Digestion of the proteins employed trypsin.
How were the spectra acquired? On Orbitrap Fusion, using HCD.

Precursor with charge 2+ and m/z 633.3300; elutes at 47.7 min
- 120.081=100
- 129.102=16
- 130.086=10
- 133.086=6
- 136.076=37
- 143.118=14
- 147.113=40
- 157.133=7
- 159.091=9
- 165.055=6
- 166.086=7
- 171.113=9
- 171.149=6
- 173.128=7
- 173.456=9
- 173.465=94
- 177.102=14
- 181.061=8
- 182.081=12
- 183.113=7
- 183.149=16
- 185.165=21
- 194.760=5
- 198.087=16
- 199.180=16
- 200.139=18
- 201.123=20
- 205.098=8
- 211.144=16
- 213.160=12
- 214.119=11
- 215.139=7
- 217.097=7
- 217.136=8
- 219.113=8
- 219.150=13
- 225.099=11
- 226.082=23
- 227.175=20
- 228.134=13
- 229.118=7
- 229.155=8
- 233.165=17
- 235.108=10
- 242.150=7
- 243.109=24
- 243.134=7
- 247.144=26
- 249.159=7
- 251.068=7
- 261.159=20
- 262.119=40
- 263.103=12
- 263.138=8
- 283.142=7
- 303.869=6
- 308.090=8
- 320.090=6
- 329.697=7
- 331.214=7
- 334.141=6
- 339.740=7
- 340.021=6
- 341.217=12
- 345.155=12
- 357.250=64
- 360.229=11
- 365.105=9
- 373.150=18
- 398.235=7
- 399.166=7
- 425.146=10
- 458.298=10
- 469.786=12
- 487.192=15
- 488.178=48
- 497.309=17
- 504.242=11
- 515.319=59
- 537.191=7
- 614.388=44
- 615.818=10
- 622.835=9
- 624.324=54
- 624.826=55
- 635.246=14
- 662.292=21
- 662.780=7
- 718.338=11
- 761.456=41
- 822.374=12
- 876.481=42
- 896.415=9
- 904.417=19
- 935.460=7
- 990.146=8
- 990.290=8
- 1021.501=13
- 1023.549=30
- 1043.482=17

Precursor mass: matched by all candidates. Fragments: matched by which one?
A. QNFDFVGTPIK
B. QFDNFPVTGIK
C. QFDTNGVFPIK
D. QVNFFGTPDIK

Answer: A

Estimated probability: 0.99
Assignments:
120.08,immonium F
129.10,y1-H2O+
130.09,y1-NH3+
147.11,y1+
183.15,internal-PI-CO
211.14,internal-PI
219.15,internal-FV-CO
225.10,b2-H2O+
226.08,b2-NH3+
235.11,internal-FD-CO
243.11,b2+
247.14,internal-FV
249.16,y5-H2O++
262.12,internal-NF
263.10,internal-FD
357.25,y3+
373.15,b3-NH3+
458.30,y4+
487.19,b4-H2O+
488.18,b4-NH3+
497.31,y5-H2O+
515.32,y5+
614.39,y6+
624.32,precursor-H2O++
624.83,precursor-H2O++ isotope
635.25,b5-NH3+
761.46,y7+
876.48,y8+
1023.55,y9+